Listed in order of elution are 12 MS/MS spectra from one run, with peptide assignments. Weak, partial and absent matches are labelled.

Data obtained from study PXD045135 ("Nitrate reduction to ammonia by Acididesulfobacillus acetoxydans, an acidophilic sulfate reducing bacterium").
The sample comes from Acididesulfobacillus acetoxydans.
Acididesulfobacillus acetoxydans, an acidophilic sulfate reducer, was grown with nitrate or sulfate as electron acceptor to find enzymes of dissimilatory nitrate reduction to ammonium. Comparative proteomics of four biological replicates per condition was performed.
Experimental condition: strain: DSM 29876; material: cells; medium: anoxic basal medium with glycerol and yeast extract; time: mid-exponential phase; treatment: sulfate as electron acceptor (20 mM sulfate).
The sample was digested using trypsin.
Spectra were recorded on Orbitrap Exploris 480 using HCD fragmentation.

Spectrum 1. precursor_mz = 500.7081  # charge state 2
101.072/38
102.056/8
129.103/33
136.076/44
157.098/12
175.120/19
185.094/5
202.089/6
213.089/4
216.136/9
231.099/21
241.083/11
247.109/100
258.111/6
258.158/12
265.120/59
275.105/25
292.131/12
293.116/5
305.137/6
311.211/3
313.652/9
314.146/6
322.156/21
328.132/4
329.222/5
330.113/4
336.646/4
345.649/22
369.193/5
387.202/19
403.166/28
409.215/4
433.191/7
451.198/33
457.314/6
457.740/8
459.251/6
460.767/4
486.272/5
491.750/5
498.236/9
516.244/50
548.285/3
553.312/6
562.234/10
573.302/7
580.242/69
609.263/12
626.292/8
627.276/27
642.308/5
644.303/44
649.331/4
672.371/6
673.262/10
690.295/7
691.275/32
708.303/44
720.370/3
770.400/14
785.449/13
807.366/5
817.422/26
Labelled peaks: {"101.072": "imm. Q", "102.056": "a1", "136.076": "imm. Y", "175.120": "y1", "258.111": "QE internal", "258.158": "y2-64", "265.120": "a2", "275.105": "b2-18", "292.131": "YQ internal", "293.116": "b2", "322.156": "y2", "345.649": "y5-18(2+)", "387.202": "y3-64", "403.166": "b3-18", "433.191": "y3-18", "451.198": "y3", "516.244": "y4-64", "562.234": "y4-18", "580.242": "y4", "644.303": "y5-64", "690.295": "y5-18", "691.275": "y5-17", "708.303": "y5", "807.366": "y6-64"}
Ranking:
#1 EYQEEM(+15.99)R: 99%

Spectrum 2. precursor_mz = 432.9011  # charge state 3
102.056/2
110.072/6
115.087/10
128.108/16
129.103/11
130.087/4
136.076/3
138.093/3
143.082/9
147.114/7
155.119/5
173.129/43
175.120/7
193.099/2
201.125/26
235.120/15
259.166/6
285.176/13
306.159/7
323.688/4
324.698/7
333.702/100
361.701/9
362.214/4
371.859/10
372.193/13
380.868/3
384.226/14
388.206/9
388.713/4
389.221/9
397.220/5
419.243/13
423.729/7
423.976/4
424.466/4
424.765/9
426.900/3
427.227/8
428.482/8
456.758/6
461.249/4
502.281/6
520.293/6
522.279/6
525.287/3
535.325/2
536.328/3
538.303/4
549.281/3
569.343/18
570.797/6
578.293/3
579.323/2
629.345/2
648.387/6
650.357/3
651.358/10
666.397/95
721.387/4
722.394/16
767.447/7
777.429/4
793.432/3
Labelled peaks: {"102.056": "imm. E", "110.072": "imm. H", "175.120": "y1", "259.166": "y4(2+)", "323.688": "y5(2+)", "380.868": "y9(3+)", "388.206": "y6(2+)", "426.900": "prec-18(3+)", "427.227": "prec-17(3+)", "522.279": "b4", "570.797": "y9(2+)", "629.345": "y5-17"}
Ranking:
#1 RHIDEESVRR: 90%

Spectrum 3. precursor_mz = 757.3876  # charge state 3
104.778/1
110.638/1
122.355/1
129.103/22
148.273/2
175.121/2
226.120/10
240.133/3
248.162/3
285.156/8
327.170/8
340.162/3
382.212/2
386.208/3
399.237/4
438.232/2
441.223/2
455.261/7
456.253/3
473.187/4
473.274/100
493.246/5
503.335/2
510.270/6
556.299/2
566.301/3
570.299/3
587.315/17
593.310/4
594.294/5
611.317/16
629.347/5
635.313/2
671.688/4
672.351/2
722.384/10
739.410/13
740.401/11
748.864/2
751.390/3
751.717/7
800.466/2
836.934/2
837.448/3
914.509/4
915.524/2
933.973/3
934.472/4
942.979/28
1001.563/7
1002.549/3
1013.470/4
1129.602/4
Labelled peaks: {"175.121": "y1", "226.120": "GPA internal", "386.208": "b4", "503.335": "y4", "556.299": "y11-18(2+)", "629.347": "y12(2+)", "635.313": "b13(2+)", "671.688": "y20(3+)", "722.384": "y14(2+)", "751.390": "prec-18(3+)", "751.717": "prec-17(3+)", "800.466": "y7", "836.934": "y17(2+)", "914.509": "y9", "933.973": "y19-18(2+)", "934.472": "y19-17(2+)", "942.979": "y19(2+)", "1013.470": "b11", "1129.602": "y11"}
Ranking:
#1 AGEKPDGTAADKQSGGPAEKISR: 90%

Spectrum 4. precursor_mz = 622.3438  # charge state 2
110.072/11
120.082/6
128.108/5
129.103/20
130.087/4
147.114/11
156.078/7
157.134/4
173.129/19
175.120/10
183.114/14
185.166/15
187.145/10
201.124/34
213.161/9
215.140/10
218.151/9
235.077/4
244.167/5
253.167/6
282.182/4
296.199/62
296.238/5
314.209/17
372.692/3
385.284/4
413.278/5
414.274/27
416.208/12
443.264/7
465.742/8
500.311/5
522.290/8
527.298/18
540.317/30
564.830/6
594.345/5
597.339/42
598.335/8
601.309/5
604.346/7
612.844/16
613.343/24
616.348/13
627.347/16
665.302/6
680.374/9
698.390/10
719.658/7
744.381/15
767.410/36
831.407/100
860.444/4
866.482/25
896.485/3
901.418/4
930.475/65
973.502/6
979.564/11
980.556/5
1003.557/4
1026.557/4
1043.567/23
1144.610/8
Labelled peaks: {"129.103": "y1-18", "130.087": "y1-17", "147.114": "y1", "173.129": "a2", "183.114": "b2-18", "185.166": "IV-28 internal", "187.145": "TI-28 internal", "201.124": "b2", "213.161": "IV internal", "215.140": "TI internal", "218.151": "y2", "235.077": "SM(+15.99) internal", "296.199": "b3-18", "314.209": "b3", "372.692": "y7(2+)", "385.284": "a4", "413.278": "b4", "416.208": "y8(2+)", "443.264": "y4", "465.742": "y9(2+)", "500.311": "b5", "522.290": "y10(2+)", "540.317": "y5", "597.339": "y6", "613.343": "prec-18(2+)", "680.374": "y7-64", "744.381": "y7", "767.410": "y8-64", "831.407": "y8", "866.482": "y9-64", "930.475": "y9", "979.564": "y10-64", "1043.567": "y10", "1144.610": "y11"}
Ranking:
#1 VTIVSM(+15.99)GPPQAK: 99%

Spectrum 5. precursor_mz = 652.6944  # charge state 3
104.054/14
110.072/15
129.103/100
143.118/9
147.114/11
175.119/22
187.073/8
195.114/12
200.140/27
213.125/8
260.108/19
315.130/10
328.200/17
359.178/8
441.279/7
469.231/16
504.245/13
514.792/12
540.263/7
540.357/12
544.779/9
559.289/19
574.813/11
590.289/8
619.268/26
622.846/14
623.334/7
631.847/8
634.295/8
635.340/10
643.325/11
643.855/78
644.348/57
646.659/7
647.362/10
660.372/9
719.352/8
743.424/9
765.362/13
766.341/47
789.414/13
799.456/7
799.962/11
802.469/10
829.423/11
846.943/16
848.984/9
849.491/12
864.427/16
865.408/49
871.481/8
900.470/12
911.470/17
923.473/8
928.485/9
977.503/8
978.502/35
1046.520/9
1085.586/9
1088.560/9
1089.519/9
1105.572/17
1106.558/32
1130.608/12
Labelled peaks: {"104.054": "imm. M", "129.103": "y1-18", "147.114": "y1", "260.108": "b2", "359.178": "b3", "514.792": "y9(2+)", "799.456": "y15(2+)", "799.962": "y15(2+)+i", "802.469": "y7", "848.984": "y16(2+)", "849.491": "y16(2+)+i", "871.481": "b8", "911.470": "b9-17", "928.485": "b9", "1085.586": "y10"}
Ranking:
#1 MQVLKEAAGPENAQTLKK: 90%
Probable co-eluting peptide: AKQIVFNEEAR (2+), giving y1 175.119, b2 200.140, b3 328.200, y4 504.245, b5 540.357, y7 864.427, y8 977.503, y9 1105.572

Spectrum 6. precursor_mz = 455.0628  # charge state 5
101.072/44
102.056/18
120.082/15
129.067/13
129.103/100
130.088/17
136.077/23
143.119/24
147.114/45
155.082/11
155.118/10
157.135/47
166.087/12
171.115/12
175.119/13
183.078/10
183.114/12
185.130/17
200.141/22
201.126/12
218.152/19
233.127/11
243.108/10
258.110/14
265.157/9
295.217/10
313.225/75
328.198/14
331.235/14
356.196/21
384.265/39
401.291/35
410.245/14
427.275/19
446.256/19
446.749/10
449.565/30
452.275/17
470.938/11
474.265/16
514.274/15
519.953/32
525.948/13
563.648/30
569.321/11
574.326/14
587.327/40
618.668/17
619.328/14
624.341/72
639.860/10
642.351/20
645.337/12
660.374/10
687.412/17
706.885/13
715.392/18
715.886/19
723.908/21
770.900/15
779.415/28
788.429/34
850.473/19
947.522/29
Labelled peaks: {"101.072": "imm. Q", "102.056": "imm. E", "129.103": "y1-18", "130.088": "y1-17", "136.077": "imm. Y", "147.114": "y1", "157.135": "AI-28 internal", "183.114": "b2-17", "185.130": "AI internal", "200.141": "b2", "201.126": "y2-17", "218.152": "y2", "258.110": "EQ internal", "295.217": "b3-18", "313.225": "b3", "331.235": "y3", "384.265": "b4", "446.256": "y4", "474.265": "y8(2+)", "525.948": "y13(3+)", "563.648": "y14(3+)", "574.326": "y5", "587.327": "y15(3+)", "687.412": "y6", "715.392": "y12-17(2+)", "723.908": "y12(2+)", "779.415": "y13-18(2+)", "788.429": "y13(2+)", "850.473": "y7", "947.522": "y8"}
Ranking:
#1 KAIAQAIEQKDKPYLQDLAK: 99%

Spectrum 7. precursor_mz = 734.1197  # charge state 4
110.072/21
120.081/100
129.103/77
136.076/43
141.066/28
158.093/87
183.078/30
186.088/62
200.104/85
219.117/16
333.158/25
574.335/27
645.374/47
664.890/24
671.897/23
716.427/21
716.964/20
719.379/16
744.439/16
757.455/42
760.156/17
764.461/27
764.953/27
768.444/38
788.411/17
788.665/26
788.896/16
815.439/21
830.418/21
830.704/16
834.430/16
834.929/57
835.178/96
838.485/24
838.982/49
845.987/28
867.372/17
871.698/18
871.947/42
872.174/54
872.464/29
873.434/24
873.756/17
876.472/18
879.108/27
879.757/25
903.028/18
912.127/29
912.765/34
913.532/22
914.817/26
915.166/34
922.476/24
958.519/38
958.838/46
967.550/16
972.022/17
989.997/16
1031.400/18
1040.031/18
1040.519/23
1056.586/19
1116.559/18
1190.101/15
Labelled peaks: {"120.081": "imm. F", "129.103": "y1-18", "136.076": "imm. Y", "183.078": "b2-17", "200.104": "b2", "788.896": "y13(2+)", "834.430": "y7-18", "879.108": "y23(3+)", "912.127": "y24(3+)", "1040.031": "y18(2+)"}
Ranking:
#1 AQVEQDALTSAKDAKFQSYM(+15.99)DALMKK: 30%
#2 AQVEQDALTSAKDAKFQSYMDALM(+15.99)KK: 25%
The peaks do not settle the modification site.

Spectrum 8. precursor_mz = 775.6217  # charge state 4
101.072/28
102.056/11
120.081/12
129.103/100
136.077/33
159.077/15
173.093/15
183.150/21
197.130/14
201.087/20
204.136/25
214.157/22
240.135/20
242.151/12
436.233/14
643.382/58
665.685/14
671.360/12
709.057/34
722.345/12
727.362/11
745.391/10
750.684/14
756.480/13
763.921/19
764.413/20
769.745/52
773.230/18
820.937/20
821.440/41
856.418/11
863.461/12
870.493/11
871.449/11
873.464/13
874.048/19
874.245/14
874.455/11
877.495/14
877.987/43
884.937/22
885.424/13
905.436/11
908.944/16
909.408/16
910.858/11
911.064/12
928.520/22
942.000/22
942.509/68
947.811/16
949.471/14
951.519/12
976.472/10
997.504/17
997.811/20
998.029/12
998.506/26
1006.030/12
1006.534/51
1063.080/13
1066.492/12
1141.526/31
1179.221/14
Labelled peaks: {"101.072": "imm. Q", "102.056": "imm. E", "120.081": "imm. F", "129.103": "y1-18", "173.093": "b2", "873.464": "y8", "976.472": "y27(3+)", "1066.492": "b10"}
Ranking:
#1 ATFKDGMVTDVGGINDQSFNEGAWNGLQK: 60%

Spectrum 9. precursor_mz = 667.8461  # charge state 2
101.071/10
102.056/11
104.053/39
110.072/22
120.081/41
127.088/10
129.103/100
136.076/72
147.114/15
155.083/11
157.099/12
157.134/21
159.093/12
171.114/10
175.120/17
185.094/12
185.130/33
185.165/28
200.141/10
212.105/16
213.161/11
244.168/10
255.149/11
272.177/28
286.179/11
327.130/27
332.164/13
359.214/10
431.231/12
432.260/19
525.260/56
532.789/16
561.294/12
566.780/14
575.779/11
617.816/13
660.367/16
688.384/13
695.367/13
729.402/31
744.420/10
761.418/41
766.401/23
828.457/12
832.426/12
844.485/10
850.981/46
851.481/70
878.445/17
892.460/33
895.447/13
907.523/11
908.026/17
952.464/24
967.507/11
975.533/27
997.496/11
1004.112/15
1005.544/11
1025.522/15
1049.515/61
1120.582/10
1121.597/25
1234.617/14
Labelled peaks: {"102.056": "imm. E", "104.053": "imm. M", "120.081": "imm. F", "157.134": "a2", "175.120": "y1", "185.130": "b2", "286.179": "b3", "525.260": "y9(2+)", "566.780": "y10-18(2+)", "575.779": "y10(2+)", "695.367": "y5", "766.401": "y6", "895.447": "y7", "952.464": "y8", "1049.515": "y9"}
Ranking:
#1 ALTPGEAFELMR: 99%

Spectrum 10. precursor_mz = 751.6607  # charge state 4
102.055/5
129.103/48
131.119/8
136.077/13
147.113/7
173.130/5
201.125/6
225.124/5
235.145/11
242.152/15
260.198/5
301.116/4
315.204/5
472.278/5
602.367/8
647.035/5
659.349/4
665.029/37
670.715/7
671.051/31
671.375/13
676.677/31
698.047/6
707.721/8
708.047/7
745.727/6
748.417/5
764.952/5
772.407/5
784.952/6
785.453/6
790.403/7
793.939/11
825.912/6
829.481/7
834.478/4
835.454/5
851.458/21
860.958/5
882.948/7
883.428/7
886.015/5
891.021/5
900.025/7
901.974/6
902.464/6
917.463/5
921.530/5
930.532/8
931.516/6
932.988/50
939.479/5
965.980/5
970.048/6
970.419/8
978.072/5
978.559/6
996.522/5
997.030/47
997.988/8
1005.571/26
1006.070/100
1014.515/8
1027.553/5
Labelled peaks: {"102.055": "imm. E", "129.103": "y1-18", "136.077": "imm. Y", "147.113": "y1", "260.198": "y2", "472.278": "y4", "835.454": "y7", "921.530": "y16-18(2+)", "930.532": "y16(2+)", "931.516": "y8-17"}
Ranking:
#1 KAPYTEPEEVDIANKIKELSLYPDLK: 60%

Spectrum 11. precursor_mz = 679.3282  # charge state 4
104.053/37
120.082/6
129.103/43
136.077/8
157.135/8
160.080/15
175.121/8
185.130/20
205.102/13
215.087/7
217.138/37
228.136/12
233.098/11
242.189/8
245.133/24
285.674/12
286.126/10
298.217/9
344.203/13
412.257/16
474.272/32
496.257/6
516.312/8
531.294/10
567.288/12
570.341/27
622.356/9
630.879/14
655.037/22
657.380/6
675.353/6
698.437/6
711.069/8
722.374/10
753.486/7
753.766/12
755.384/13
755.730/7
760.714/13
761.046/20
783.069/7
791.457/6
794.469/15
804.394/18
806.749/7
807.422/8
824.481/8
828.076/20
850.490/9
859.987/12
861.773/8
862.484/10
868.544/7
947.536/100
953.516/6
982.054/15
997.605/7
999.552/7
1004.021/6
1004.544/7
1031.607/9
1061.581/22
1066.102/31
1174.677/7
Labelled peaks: {"104.053": "imm. M", "175.121": "y1", "205.102": "a2", "215.087": "b2-18", "233.098": "b2", "286.126": "b3-18", "657.380": "y6-64", "722.374": "y19(3+)", "760.714": "y20(3+)", "761.046": "y20(3+)+i", "804.394": "y21(3+)", "828.076": "y22(3+)", "1004.021": "y17(2+)"}
Ranking:
#1 MTAMDSATNNAKEMIDRLTLAM(+15.99)NR: 55%
#2 MTAMDSATNNAKEM(+15.99)IDRLTLAMNR: 30%
The peaks do not settle the modification site.
Probable co-eluting peptide: LALNPGLIASFSR (2+), giving b2 185.130, b3 298.217, b4 412.257, y4 496.257, y8 850.490, y9 947.536, y10 1061.581, y11 1174.677

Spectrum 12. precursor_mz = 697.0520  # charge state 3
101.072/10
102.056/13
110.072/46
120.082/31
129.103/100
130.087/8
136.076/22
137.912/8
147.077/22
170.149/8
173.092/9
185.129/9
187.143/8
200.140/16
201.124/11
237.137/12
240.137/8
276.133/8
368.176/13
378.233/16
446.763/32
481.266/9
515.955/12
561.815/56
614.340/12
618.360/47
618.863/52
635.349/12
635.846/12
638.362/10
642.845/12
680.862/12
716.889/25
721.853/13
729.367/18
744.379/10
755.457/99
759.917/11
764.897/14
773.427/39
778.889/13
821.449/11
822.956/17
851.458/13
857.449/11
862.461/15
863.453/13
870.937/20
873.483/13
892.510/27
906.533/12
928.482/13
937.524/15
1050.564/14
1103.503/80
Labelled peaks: {"110.072": "imm. H", "129.103": "y1-18", "130.087": "y1-17", "136.076": "imm. Y", "187.143": "y3(2+)", "201.124": "a2", "378.233": "b7(2+)", "446.763": "b8(2+)", "755.457": "b7", "892.510": "b8"}
Ranking:
#1 IDKVVLSHGHYDHTGGLLK: 60%